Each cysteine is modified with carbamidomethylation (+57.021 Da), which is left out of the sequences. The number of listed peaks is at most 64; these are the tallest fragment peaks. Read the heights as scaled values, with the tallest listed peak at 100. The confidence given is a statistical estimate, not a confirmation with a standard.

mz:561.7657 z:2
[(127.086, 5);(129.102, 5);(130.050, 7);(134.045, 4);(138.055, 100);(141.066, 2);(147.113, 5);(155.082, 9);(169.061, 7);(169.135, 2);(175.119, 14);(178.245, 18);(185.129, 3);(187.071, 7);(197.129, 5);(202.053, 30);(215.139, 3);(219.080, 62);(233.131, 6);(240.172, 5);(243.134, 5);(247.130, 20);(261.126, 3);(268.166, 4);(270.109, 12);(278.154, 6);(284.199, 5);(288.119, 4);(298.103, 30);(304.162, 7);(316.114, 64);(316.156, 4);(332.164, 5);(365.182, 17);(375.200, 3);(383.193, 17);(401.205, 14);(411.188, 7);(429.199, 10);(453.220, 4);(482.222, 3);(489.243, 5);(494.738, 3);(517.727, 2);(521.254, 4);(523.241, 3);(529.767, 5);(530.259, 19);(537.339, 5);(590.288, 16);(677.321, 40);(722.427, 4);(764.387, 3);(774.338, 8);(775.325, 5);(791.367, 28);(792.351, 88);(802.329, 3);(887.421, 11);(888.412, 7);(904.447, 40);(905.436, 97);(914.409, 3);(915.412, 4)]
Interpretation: AM[Oxidation]INSTNAER
Probability correct: 0.99
Other contenders: none
Modifications: oxidation on M2
Molecular formula: C43H75N15O18S
Calculated mass: 1121.5135 Da
Backbone bonds with an ion: 8 of 9
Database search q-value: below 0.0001
Annotated peaks: y1 = 175.119; y2 = 304.162; y3 = 375.200; y4 = 489.243; y5 = 590.288; y6 = 677.321; y7 = 791.367; y8 = 904.447; b2 = 219.080; b3 = 332.164; y7-NH3 = 774.338; y8-NH3 = 887.421; y9-NH3++ = 517.727; b2-CH4SO = 155.082; b3-CH4SO = 268.166; precursor-CH4SO++ = 529.767

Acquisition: Organism of origin: Moorella thermoacetica ATCC 39073. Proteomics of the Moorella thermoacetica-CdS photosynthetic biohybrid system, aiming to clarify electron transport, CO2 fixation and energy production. Recorded for this sample: strain: ATCC 39073. The digestion used trypsin. The fragmentation method was HCD, and the measurements were made on Orbitrap Fusion Lumos.